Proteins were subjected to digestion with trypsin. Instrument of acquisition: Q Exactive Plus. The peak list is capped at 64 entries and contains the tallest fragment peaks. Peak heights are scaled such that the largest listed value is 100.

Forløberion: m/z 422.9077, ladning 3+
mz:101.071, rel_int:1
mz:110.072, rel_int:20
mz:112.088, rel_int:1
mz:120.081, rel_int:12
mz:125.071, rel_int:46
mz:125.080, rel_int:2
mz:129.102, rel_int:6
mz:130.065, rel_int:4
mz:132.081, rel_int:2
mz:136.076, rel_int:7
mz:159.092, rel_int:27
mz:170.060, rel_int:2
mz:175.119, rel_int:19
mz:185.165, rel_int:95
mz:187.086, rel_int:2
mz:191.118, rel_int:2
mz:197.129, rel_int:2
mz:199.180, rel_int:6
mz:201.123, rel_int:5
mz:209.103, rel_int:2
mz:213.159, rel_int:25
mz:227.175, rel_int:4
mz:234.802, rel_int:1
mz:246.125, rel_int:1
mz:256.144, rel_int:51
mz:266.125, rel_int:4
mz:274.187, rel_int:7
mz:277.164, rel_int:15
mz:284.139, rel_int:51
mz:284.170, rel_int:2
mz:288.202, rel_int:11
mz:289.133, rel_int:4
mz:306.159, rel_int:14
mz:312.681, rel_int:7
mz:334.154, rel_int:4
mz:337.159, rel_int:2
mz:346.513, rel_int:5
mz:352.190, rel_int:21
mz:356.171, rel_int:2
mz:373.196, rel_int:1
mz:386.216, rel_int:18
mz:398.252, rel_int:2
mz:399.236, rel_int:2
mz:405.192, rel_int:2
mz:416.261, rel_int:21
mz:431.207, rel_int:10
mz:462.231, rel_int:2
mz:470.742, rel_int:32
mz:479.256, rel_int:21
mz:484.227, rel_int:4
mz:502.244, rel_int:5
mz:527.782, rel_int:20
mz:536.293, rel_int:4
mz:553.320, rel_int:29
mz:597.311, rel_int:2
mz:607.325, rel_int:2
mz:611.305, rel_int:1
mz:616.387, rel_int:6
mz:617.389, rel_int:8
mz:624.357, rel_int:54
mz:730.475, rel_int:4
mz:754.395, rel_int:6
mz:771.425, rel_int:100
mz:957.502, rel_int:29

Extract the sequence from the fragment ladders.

With m/z 422.9077 and charge 3+, the precursor has a neutral mass of 1265.701 Da.

y-ion ladder, read starting at the C-terminus, from H2O plus a proton (19.018):
y1 175.119: +156.101 = R
y2 288.202: +113.083 = L/I
y3 416.261: +128.059 = Q
y4 553.320: +137.059 = H
y5 624.357: +71.037 = A
y6 771.425: +147.068 = F
y7 957.502: +186.077 = W
Gap from the last y ion to MH+: 309.21 = residues not identified by this step

The steps fix [309.21]WFAHQLR, where a mass stands for residues that they leave open. L = Leu or Ile.

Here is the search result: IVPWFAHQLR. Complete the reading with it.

- IVP: calculated 309.205, observed 309.21
The whole peptide comes to 1265.703 Da, against 1265.701 measured.

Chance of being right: 0.99
Peak labels:
ion	m/z
Imm-Q	101.071
Imm-H	110.072
Imm-R-NH3	112.088
Imm-F	120.081
Imm-W	159.092
y1	175.119
a2	185.165
int. VP	197.129
int. AH	209.103
b2	213.159
int. PW-CO	256.144
int. HQ	266.125
y4^2	277.164
int. PW	284.139
y2	288.202
int. WF-CO	306.159
y5^2	312.681
int. WF	334.154
int. AHQ	337.159
y8^3	352.190
int. FAH	356.171
y6^2	386.216
y3-H2O	398.252
y3-NH3	399.236
int. WFA	405.192
y3	416.261
int. PWF	431.207
y7-NH3^2	470.742
y7^2	479.256
int. FAHQ	484.227
int. PWFA	502.244
y8^2	527.782
y4-NH3	536.293
y4	553.320
y5-NH3	607.325
y5	624.357
y6-NH3	754.395
y6	771.425
y7	957.502